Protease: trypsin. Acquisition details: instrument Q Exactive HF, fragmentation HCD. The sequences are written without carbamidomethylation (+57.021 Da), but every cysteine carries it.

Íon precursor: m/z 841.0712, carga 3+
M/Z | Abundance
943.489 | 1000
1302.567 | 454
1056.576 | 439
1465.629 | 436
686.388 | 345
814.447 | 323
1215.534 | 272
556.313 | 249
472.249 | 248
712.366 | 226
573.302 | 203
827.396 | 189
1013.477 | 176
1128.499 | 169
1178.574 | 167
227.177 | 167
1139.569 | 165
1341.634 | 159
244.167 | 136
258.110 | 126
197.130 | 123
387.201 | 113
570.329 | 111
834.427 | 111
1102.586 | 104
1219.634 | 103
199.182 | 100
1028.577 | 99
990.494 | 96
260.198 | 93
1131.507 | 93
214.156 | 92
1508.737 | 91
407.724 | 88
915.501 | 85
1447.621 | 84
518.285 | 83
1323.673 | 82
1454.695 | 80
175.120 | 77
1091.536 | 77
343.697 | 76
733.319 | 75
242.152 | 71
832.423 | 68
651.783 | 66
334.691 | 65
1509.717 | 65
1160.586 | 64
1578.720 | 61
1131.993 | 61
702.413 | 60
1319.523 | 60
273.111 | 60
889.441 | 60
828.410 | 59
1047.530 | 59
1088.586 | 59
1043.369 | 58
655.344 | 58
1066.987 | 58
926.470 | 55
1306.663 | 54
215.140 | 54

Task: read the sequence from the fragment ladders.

The neutral mass calculated from the precursor m/z 841.0712 and charge 3+ is 2520.192 Da.

The y series is read from the C-terminus and starts from water plus a proton (19.018):
y2 260.198: +241.180 = maybe K + L/I; order not shown
y4 518.285: +258.087 = possibly E + E
y5 655.344: +137.059 = H
y6 712.366: +57.022 = G
y7 827.396: +115.030 = D
y8 1013.477: +186.081 = W
y9 1128.499: +115.022 = D
y10 1215.534: +87.035 = S
y11 1302.567: +87.033 = S
y12 1465.629: +163.062 = Y
y13 1578.720: +113.091 = L/I
From: last y ion; to: whole peptide (MH+); difference: 942.48 = a stretch of undetermined residues

The b series is read from the N-terminus and starts from a proton (1.007):
b? 472.249: +471.242 = a stretch of undetermined residues
b? 573.302: +101.053 = T
b? 686.388: +113.086 = L/I
b? 814.447: +128.059 = Q
b? 943.489: +129.042 = E
b? 1056.576: +113.087 = L/I
b? 1219.634: +163.058 = Y
b? 1306.663: +87.029 = S
b? 1508.737: +202.074 = maybe A + M, or D + S; order not shown

Putting the steps together: (471.242 Da)TLQELYSSDWDGH(258.087 Da)(241.180 Da). This is not a full sequence. L stands for leucine or isoleucine, which have the same mass.

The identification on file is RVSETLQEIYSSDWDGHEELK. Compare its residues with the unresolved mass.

RVSE accounts for the 471.242 gap (calc. 471.244).
EE accounts for the 258.087 gap (calc. 258.085).
LK accounts for the 241.180 gap (calc. 241.179).
Calculated mass 2520.177 Da; observed 2520.192 Da.

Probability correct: 0.99
Matched peaks: 197.130 TL-18 internal, 214.156 LQ-28 internal, 215.140 TL internal, 242.152 LQ internal, 258.110 QE internal, 260.198 y2, 334.691 b6-18^2, 343.697 b6^2, 407.724 b7^2, 472.249 b4, 518.285 y4, 573.302 b5, 651.783 y11^2, 655.344 y5, 686.388 b6, 712.366 y6, 733.319 y12^2, 814.447 b7, 827.396 y7, 926.470 b8-17, 943.489 b8, 1013.477 y8, 1028.577 a9, 1056.576 b9, 1066.987 b18^2, 1128.499 y9, 1131.507 b19^2, 1215.534 y10, 1219.634 b10, 1302.567 y11, 1306.663 b11, 1447.621 y12-18, 1465.629 y12, 1508.737 b13, 1578.720 y13